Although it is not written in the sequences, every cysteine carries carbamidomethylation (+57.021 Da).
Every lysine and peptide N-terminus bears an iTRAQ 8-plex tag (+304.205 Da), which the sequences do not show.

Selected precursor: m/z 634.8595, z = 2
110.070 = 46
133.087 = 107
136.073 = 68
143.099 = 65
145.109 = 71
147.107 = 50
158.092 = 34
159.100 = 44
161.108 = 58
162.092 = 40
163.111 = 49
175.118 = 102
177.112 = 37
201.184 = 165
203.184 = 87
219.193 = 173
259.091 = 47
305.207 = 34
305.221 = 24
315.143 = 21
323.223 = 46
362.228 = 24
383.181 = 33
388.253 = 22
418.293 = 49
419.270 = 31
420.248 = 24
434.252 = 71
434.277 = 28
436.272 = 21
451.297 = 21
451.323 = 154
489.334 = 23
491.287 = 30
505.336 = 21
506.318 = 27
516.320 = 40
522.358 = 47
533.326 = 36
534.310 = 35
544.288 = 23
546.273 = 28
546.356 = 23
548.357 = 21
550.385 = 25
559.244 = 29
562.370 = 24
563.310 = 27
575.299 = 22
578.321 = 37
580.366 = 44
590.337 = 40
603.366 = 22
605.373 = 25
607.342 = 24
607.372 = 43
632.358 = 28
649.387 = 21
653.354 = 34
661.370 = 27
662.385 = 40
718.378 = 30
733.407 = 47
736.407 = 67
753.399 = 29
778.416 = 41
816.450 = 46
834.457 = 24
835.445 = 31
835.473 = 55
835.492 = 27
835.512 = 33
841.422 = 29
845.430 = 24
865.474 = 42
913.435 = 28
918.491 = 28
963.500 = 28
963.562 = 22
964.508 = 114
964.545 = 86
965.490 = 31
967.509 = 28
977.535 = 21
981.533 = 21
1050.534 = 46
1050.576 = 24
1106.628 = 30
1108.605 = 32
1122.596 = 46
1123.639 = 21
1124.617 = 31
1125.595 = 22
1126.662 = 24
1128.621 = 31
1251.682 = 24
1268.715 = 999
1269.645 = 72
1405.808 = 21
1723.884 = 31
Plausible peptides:
* EVEATFLR, very likely, 90%
Mods: only the fixed ones
Molecular formula: C50[13C]7H93N14[15N]O17
Calculated mass: 1267.7079 Da
Precursor error: -2.7 ppm
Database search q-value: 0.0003
Neutral mass: 1267.704 Da
Order not shown by the fragments: none
Peaks accounted for: y1-NH3 158.092, y1 175.118, b1 434.252, a2 505.336, b2 533.326, y5-NH3 590.337, y5 607.372, b4 733.407, y6 736.407, b5-H2O 816.450, b5 834.457, y7 835.473, b6-H2O 963.500, b6 981.533, p 1268.715

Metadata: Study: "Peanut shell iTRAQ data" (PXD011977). The sample under study is from Arachis hypogaea. Conditions of this sample: run type: fraction series; material: shell; extract: high-pH reversed-phase peptide fraction; itraq channels: mixed treatment conditions. The digest was prepared with trypsin. MS/MS acquired on TripleTOF 5600.